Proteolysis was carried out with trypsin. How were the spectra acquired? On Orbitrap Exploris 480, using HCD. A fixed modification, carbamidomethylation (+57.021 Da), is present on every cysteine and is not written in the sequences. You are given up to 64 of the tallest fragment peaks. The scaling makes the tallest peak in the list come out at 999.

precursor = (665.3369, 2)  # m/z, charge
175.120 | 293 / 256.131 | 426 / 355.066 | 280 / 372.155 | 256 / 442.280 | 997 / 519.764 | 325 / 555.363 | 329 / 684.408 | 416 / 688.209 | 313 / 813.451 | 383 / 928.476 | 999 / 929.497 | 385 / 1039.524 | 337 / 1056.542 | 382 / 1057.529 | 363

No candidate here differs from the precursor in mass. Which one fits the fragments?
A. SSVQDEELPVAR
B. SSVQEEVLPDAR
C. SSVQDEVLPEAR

Candidate A: SSVQDEELPVAR.

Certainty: high, 99%
What each peak is: 175.120 y1 +R, 442.280 y4 +PVA, 555.363 y5 +L, 684.408 y6 +E, 813.451 y7 +E, 928.476 y8 +D, 1056.542 y9 +Q, 1039.524 y9-NH3, 519.764 y9-H2O++, 256.131 b3-H2O